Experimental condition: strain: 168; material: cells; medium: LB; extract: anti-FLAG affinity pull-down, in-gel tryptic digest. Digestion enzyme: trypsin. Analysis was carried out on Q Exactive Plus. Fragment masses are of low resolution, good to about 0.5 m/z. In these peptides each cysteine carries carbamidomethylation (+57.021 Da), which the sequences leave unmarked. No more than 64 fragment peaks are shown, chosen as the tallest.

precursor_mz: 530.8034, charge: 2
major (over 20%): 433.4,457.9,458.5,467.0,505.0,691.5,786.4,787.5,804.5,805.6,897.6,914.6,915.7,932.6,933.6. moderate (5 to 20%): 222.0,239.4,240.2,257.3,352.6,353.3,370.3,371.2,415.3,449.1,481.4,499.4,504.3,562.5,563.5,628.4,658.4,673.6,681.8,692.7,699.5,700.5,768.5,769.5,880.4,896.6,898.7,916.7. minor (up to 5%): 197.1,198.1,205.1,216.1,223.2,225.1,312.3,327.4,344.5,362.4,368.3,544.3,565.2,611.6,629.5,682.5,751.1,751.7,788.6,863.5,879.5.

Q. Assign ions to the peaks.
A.
y3 +SKK 362.4
y4 +A 433.4
y5 +E 562.5
y6 +E 691.5
y7 +L 804.5
y8 +Q 932.6
y8++ 467.0
b3 +KQL 370.3
b4 +E 499.4
b5 +E 628.4
b6 +A 699.5
b7 +S 786.4
b8 +K 914.6
b2-H2O 239.4
b2-NH3 240.2
b3-NH3 353.3
b4-H2O 481.4
b6-NH3 682.5
b7-H2O 768.5
b8-H2O 896.6
b8-NH3 897.6
b8++ or y8-H2O++ 457.9
y5 isotope 563.5
b5 isotope 629.5
b6 isotope 700.5
y7 isotope 805.6
b8-NH3 isotope 898.7
b8 isotope 915.7
y8 isotope 933.6

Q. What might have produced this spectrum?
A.
1. KQLEEASKK - firm, 99%